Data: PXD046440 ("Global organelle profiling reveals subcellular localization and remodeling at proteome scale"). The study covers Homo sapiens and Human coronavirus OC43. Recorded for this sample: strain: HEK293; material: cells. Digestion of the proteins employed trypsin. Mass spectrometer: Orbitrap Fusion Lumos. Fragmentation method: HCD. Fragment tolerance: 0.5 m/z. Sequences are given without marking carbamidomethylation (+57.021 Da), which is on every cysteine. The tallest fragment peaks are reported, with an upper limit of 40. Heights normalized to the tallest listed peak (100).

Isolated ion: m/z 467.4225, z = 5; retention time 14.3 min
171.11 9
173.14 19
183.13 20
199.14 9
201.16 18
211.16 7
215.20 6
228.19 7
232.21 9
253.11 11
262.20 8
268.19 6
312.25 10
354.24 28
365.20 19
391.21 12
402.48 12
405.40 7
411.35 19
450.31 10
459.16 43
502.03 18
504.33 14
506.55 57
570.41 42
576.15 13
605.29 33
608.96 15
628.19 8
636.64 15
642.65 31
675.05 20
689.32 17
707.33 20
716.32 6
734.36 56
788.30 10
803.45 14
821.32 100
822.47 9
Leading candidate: TPLPTVNERDTENHTSHGDGR - 99%
Elemental formula: C94H149N33O37; Calculated mass: 2332.0792 Da; Precursor mass error: -1.3 ppm; Matched intensity: 21%; Bonds covered: 7 of 20; Source protein: MAP/microtubule affinity-regulating kinase 3 (MARK3, P27448); Location: 5-25; Measured neutral mass: 2332.076 Da
Identified fragments: 734.36 is b13++ | 642.65 is y17+++ | 608.96 is y16+++ | 391.21 is b4-H2O+ | 312.25 is b3+ | 199.14 is b2+ | 232.21 is y2+ | 171.11 is a2+ | 628.19 is y6+ | 215.20 is y2-NH3+